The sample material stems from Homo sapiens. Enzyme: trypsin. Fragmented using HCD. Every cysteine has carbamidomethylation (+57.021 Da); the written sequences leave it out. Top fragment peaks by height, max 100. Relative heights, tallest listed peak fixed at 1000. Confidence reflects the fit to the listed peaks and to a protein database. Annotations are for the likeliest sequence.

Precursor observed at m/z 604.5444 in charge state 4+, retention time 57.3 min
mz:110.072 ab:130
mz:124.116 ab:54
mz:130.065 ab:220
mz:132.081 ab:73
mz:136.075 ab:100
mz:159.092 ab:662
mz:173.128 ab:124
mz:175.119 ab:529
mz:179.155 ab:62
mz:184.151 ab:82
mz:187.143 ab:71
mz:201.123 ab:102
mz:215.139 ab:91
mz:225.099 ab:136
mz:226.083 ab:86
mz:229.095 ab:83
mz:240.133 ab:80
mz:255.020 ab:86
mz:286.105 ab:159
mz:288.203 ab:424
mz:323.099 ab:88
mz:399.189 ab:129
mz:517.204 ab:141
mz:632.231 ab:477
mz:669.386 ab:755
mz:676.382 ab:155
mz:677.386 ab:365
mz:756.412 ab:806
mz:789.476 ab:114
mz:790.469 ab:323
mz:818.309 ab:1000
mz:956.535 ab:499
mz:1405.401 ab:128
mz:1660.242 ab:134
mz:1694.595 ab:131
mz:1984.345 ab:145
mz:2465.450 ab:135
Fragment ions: 818.31 b6, 756.41 y6, 669.39 y5, 159.09 immonium W, 175.12 y1, 956.54 y8, 632.23 b5, 288.20 y2, 517.20 b4, 225.10 b2, 110.07 immonium H, 173.13 internal LS-CO, 201.12 internal LS, 136.08 immonium Y, 229.10 internal NN
Possible sequences:
* HSYEDWLENNGLSISPFHIR with an M+1 precursor	0.90
Mods: none
Theoretical neutral mass: 2413.1451 Da
Explained intensity: 67%
Source protein: Membrane-bound transcription factor site-2 protease (MBTPS2, O43462)
Position in protein: 32-51
Order taken from the database: H1-S2, Y3-E4, L7-L12, S13-I14, P16-H18